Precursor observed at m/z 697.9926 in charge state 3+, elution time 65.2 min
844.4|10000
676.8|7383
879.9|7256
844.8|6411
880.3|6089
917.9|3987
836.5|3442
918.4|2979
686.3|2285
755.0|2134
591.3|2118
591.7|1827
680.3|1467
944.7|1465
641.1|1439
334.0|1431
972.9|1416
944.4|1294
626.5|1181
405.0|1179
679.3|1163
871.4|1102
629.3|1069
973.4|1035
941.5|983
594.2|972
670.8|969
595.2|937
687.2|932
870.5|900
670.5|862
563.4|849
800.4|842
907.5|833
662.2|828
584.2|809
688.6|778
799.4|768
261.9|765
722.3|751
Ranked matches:
  M(ox)GEAPFSVDANLLHSSSEGK: confident, 99%
Chemical formula: C88H138N24O33S
Measured neutral mass: 2090.956 Da
Marked peaks:
879.9  y(17)²⁺
844.8  y(16)²⁺
334.0  b(3)
972.9  y(19)²⁺
944.4  y(18)²⁺
405.0  b(4)
629.3  y(12)²⁺
594.2  y(6)
722.3  y(14)²⁺

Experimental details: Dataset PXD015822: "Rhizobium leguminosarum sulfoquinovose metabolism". Biological source: Rhizobium cf. leguminosarum. Recorded for this sample: material: whole cell lysate; treatment: sulfoquinovose. The peptides result from digestion with trypsin. Mass spectrometer: LTQ Orbitrap Elite. Fragmentation method: CID. Fragments were measured at unit resolution, so match them within 0.5 m/z.